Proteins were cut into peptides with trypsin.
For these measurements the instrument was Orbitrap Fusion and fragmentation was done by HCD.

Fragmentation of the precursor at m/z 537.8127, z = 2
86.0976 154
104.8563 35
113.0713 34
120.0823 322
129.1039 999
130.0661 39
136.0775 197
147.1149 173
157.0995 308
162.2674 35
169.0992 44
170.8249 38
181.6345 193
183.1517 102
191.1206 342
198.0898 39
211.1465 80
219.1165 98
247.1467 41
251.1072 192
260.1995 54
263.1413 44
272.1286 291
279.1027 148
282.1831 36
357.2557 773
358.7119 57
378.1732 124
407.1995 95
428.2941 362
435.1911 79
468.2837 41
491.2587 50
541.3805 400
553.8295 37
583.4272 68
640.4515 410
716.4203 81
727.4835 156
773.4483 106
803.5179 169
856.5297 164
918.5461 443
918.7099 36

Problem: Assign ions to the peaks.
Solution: 147.11 = y1 +K, 260.20 = y2 +L, 357.26 = y3 +P, 428.29 = y4 +A, 541.38 = y5 +I, 640.45 = y6 +V, 803.52 = y7 +Y, 918.55 = y8 +D, 157.10 = b2 +GV, 272.13 = b3 +D, 435.19 = b4 +Y, 129.10 = a2, 407.20 = a4, 169.10 = AP internal, 183.15 = PL-28 internal, 211.15 = PL internal, 251.11 = DY-28 internal, 263.14 = YV internal, 279.10 = DY internal, 378.17 = VDY internal, 491.26 = DYVI internal, 86.10 = imm. L/I, 136.08 = imm. Y

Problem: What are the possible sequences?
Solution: GVDYVIAPLK [firm]

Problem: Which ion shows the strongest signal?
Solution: Ion: a2. m/z: 129.1039. Corresponds to the first 2 residues (GV), charge 1+, minus CO.

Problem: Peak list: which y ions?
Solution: y1, y2, y3, y4, y5, y6, y7 and y8.

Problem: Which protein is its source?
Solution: transaldolase (At1g12230, F4IC59), residues 333 to 342 (other genes whose proteins hold it: 10).

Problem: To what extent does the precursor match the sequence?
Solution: The theoretical m/z is 537.8133, which gives an error of -1.2 ppm.